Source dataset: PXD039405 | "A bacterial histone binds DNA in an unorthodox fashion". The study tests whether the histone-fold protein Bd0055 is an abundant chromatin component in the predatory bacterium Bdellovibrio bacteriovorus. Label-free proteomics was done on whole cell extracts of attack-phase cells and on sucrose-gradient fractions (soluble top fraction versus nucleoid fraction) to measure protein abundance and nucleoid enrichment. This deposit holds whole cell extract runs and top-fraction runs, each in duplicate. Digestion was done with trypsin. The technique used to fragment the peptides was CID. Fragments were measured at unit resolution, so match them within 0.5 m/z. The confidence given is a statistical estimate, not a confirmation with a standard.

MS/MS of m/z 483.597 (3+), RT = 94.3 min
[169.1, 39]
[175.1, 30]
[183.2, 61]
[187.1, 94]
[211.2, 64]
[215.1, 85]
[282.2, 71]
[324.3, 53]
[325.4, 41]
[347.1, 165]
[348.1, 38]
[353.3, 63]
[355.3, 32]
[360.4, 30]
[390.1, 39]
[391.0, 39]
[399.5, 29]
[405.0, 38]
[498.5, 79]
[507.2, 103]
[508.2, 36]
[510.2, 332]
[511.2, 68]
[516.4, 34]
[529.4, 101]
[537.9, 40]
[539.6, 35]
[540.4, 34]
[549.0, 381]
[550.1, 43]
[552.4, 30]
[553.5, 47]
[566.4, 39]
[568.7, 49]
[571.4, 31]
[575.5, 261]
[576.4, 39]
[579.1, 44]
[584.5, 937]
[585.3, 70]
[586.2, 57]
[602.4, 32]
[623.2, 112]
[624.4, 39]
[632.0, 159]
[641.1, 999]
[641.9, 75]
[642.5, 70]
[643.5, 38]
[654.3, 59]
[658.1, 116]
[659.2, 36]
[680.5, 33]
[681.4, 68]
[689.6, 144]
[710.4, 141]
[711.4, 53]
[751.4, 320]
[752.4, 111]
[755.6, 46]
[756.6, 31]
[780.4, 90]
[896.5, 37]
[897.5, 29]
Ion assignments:
m/z 175.1: y1
m/z 347.1: y3
m/z 510.2: y4
m/z 623.2: y5
m/z 710.4: y6
m/z 896.5: y7
m/z 549.0: y9^2
m/z 584.5: y10^2
m/z 641.1: y11^2
m/z 689.6: y12^2
m/z 169.1: b2
m/z 282.2: b3
m/z 353.3: b4
m/z 553.5: b6
m/z 575.5: y10-H2O^2
m/z 632.0: y11-H2O^2
m/z 511.2: y4 M+1
m/z 624.4: y5 M+1
m/z 711.4: y6 M+1
Best match: APLATVK(cm)SLYGDR (75%)
Measured neutral mass: 1447.769 Da